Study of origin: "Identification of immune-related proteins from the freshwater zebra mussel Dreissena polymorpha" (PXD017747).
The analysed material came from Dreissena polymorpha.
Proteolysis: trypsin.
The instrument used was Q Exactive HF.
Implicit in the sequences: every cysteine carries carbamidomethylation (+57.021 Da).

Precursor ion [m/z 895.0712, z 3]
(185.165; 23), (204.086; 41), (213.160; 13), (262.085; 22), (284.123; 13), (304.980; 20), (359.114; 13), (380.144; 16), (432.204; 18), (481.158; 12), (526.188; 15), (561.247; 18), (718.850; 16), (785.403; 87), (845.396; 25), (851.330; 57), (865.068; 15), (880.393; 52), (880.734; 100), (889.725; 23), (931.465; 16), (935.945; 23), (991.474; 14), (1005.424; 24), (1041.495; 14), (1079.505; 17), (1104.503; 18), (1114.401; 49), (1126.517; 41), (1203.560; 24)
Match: TCLETGEWDRPIVVCNAVECPR, carrying a sodium ion in place of a proton (+21.982 Da) at an undetermined site (prob. 40%)
Neutral mass: 2682.192 Da
Marked peaks: 432.204 = y3, 561.247 = y4, 845.396 = y7, 1005.424 = y8, 1104.503 = y9, 1203.560 = y10, 785.403 = y13 2+, 935.945 = y15 2+, 1079.505 = y18 2+, 262.085 = b2, 526.188 = b4, 1114.401 = b9, 1126.517 = b19 2+, 991.474 = y16-H2O 2+, 185.165 = internal IV-CO, 213.160 = internal IV